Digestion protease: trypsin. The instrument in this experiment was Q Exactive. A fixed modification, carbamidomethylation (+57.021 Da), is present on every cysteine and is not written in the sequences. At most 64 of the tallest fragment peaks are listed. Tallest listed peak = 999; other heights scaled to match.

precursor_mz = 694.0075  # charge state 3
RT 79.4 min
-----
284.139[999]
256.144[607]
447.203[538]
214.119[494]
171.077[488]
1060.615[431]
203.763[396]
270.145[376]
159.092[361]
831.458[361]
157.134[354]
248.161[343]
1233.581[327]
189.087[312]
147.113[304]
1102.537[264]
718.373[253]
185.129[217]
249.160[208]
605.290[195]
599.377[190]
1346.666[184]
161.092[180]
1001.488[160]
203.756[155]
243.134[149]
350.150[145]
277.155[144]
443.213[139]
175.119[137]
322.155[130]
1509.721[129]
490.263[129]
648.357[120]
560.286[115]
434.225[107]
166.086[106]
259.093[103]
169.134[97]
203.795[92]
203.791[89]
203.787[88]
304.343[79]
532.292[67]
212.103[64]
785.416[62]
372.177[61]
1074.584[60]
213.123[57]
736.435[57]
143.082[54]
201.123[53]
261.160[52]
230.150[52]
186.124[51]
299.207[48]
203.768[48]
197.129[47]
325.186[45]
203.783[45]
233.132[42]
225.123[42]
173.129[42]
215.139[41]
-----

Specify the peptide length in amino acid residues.
18 amino acid residues.

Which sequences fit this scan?
1) STVPWYIMTSEHTLGETK [confident, 99%]

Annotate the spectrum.
mz,ion
147.11,y1
159.09,imm. W
161.09,a2
171.08,b2-H2O
189.09,b2
230.15,y2-H2O
248.16,y2
270.15,b3-H2O
434.23,y4
447.20,internal-PWY
560.29,internal-PWYI
648.36,y6
785.42,y7
1001.49,y9
1102.54,y10
1233.58,y11
1346.67,y12
1509.72,y13

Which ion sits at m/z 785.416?
The peak at m/z 785.416 is y7: the last 7 residues (HTLGETK), charge 1+.

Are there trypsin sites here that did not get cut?
Count: 0.